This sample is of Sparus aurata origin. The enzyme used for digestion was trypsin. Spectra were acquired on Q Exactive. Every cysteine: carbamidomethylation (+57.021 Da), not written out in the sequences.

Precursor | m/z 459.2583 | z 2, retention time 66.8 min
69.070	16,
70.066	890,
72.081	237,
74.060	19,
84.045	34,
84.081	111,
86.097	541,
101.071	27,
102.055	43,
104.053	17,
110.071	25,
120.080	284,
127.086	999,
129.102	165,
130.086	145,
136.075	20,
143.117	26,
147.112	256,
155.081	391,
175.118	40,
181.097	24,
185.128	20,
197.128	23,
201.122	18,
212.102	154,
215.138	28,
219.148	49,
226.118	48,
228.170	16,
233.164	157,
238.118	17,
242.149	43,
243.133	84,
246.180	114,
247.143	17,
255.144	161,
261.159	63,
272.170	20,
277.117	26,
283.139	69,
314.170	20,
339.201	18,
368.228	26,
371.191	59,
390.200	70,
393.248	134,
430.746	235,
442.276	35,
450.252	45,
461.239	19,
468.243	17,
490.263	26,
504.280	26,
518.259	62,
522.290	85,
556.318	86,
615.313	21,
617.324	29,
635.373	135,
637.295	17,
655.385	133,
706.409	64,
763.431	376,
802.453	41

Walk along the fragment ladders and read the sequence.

From precursor m/z 459.2583 and charge 2+, the neutral mass comes to 916.502 Da.

y ions: C-terminus first, starting mass water plus a proton (19.018):
y1 147.112: +128.094 = K
y2 246.180: +99.068 = V
y3 393.248: +147.068 = F
y4 522.290: +129.042 = E
y5 635.373: +113.083 = L/I
y6 706.409: +71.036 = A
y7 763.431: +57.022 = G
MH+ - last y ion: 154.08 = a gap (could be G + P, in either order)

b ladder as read from the N-terminus, with a proton (1.007) as the base:
b2 155.081: +154.074 = a gap (could be G + P, in either order)
b3 212.102: +57.021 = G
b4 283.139: +71.037 = A

From these steps alone: [gap 154.074]GALEFVK. Read L as L or I.

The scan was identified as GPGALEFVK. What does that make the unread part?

The gap of 154.074 is GP, calculated 154.074.
The peptide's calculated mass is 916.502 Da.

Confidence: almost certain
Peak labels: immonium P at 70.066; immonium V at 72.081; immonium E-H2O at 84.045; immonium K-NH3 at 84.081; immonium L/I at 86.097; immonium E at 102.055; immonium F at 120.080; a2 at 127.086; y1-H2O at 129.102; y1-NH3 at 130.086; y1 at 147.112; b2 at 155.081; int. AL at 185.128; b3 at 212.102; int. LE-CO at 215.138; int. FV-CO at 219.148; int. PGA at 226.118; y2-H2O at 228.170; int. GAL at 242.149; int. LE at 243.133; y2 at 246.180; int. FV at 247.143; a4 at 255.144; int. EF at 277.117; b4 at 283.139; int. ALE at 314.170; int. PGAL at 339.201; int. GALE at 371.191; int. LEF at 390.200; y3 at 393.248; y8++ at 430.746; parent-H2O++ at 450.252; int. ALEF at 461.239; int. PGALE at 468.243; y4-H2O at 504.280; y4 at 522.290; int. PGALEF at 615.313; y5 at 635.373; y6 at 706.409; y7 at 763.431